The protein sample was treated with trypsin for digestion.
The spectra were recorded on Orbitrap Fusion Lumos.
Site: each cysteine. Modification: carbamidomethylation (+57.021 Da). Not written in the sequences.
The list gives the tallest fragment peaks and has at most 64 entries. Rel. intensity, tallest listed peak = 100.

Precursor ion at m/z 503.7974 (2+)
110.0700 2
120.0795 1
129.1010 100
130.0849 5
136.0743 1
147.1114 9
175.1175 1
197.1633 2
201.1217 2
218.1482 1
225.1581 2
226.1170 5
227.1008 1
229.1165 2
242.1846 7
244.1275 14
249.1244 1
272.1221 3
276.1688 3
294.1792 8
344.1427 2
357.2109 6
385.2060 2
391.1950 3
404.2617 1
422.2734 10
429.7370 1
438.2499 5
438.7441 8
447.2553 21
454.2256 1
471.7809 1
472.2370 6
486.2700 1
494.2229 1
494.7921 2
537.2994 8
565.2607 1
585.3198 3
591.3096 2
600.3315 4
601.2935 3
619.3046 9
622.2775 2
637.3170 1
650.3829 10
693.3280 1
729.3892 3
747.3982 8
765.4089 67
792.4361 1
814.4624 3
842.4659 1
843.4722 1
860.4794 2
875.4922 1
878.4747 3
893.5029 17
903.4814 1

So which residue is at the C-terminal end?
Lysine, K.

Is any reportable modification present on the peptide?
Nope.

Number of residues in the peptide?
The peptide is 8 residues long.

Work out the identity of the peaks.
120.0795 is imm. F; 129.1010 is y(1)-H2O; 130.0849 is y(1)-NH3; 147.1114 is y(1); 201.1217 is int. DI-CO; 225.1581 is b(2)-NH3; 229.1165 is int. DI; 242.1846 is b(2); 244.1275 is int. KD; 276.1688 is y(2)-H2O; 294.1792 is y(2); 344.1427 is int. DID; 357.2109 is b(3); 391.1950 is int. DKF; 404.2617 is y(3)-H2O; 422.2734 is y(3); 438.2499 is y(7)-H2O^2; 438.7441 is y(7)-NH3^2; 447.2553 is y(7)^2; 472.2370 is int. KDID; 494.7921 is parent-H2O^2; 537.2994 is y(4); 585.3198 is b(5); 650.3829 is y(5); 747.3982 is y(6)-H2O; 765.4089 is y(6); 842.4659 is b(7)-H2O; 843.4722 is b(7)-H2O 13C; 860.4794 is b(7); 875.4922 is y(7)-H2O; 893.5029 is y(7)

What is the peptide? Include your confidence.
IKDIDKFK [confident]

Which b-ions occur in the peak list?
b2, b3, b5 and b7.

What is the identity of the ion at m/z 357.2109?
It is b(3) at m/z 357.2109: the first 3 residues (IKD), charge 1+.

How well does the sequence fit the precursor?
From the calculated m/z, 503.8002, an error of -5.6 ppm follows.